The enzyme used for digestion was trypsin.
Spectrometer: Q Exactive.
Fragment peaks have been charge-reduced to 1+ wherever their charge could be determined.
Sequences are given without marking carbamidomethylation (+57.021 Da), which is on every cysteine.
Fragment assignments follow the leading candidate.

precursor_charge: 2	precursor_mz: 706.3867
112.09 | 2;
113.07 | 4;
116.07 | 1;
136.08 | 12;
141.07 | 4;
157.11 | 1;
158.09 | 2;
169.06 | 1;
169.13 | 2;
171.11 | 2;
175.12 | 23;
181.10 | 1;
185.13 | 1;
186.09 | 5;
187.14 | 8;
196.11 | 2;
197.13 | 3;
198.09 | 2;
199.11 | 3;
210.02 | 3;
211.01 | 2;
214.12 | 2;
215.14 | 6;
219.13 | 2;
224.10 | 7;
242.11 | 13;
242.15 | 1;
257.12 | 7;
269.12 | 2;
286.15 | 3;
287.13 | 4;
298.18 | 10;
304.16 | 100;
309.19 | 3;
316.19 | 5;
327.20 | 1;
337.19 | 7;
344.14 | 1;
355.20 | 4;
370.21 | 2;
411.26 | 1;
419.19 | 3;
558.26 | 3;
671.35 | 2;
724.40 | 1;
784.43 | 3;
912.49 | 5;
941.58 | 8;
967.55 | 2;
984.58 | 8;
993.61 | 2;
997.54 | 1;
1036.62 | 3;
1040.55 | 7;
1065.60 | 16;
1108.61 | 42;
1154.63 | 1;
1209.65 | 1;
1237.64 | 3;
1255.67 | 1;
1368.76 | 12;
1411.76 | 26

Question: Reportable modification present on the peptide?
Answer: Yes (carbamylation on the N-terminus).

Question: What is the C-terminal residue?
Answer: R (arginine).

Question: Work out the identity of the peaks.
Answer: 175.12 y1, 304.16 y2, 419.19 y3, 141.07 b1, 242.11 b2, 355.20 b3, 724.40 b6, 1108.61 b9, 1237.64 b10, 157.11 y1-H2O, 158.09 y1-NH3, 286.15 y2-H2O, 287.13 y2-NH3, 558.26 y4-NH3, 671.35 y5-NH3, 784.43 y6-NH3, 912.49 y7-NH3, 1040.55 y8-NH3, 224.10 b2-H2O, 337.19 b3-H2O, 113.07 a1, 214.12 a2, 327.20 a3, 1209.65 a10, 1411.76 parent, 187.14 int(TI-CO), 197.13 int(TI-H2O), 215.14 int(TI), 242.15 int(IQ), 257.12 int(QQ), 370.21 int(IQQ), 112.09 imm(R-NH3)

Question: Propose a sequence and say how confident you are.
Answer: [Carbamyl]-PTIQQLIRDER
How sure: strong, 90%

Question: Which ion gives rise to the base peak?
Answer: At m/z 304.16 the ion is y2, which denotes the last 2 residues (ER), charge 1+.

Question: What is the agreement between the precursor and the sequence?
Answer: The m/z should be 706.3862 in theory, so the error is +0.7 ppm.

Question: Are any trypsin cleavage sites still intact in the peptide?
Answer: Missed cleavage count: 1; located after R8.

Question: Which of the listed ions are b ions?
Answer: b1, b2, b3, b6, b9 and b10.